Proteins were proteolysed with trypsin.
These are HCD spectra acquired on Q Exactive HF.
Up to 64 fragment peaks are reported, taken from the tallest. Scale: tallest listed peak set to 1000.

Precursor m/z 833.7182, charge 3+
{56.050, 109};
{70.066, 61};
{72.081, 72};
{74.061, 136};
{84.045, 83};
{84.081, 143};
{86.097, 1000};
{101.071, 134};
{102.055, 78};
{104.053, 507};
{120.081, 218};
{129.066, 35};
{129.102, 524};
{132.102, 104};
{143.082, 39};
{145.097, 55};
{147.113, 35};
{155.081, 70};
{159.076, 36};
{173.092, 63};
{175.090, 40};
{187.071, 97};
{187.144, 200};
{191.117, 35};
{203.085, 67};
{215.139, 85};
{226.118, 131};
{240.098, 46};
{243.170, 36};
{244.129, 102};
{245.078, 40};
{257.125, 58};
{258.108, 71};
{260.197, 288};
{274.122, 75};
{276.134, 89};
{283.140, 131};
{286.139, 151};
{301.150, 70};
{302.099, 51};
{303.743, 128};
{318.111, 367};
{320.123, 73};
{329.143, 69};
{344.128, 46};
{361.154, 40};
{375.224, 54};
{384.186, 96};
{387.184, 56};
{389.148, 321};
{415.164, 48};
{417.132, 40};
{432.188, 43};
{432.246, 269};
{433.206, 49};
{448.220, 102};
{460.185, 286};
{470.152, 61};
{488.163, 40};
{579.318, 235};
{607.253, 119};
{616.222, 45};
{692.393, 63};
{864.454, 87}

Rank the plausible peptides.
ADMAAFQQDDEGAATLGDIFGDKL [0.99]

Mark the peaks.
74.061 is imm T, 84.045 is imm E-H2O, 84.081 is imm K-NH3, 86.097 is imm L/I, 101.071 is imm Q, 102.055 is imm E, 104.053 is imm M, 120.081 is imm F, 129.066 is internal-GA, 132.102 is y1, 143.082 is internal-AA, 145.097 is internal-AT-CO, 155.081 is internal-AT-H2O, 159.076 is a2, 173.092 is internal-AT, 175.090 is internal-MA-CO, 187.071 is b2, 187.144 is internal-TL-CO, 203.085 is internal-MA, 215.139 is internal-TL, 240.098 is internal-EGA-H2O, 243.170 is y2-NH3, 244.129 is internal-DK, 245.078 is internal-DE, 257.125 is internal-QQ, 258.108 is internal-EGA, 260.197 is y2, 274.122 is internal-MAA, 276.134 is internal-FQ, 286.139 is internal-LGD, 301.150 is internal-GDK, 302.099 is internal-DEG, 318.111 is b3, 320.123 is internal-FGD, 329.143 is internal-EGAA, 361.154 is a4, 375.224 is y3, 387.184 is internal-TLGD, 389.148 is b4, 432.188 is a5, 432.246 is y4, 433.206 is internal-GDIF, 448.220 is internal-FGDK, 460.185 is b5, 488.163 is internal-QDDE, 579.318 is y5, 607.253 is b6, 692.393 is y6, 864.454 is y8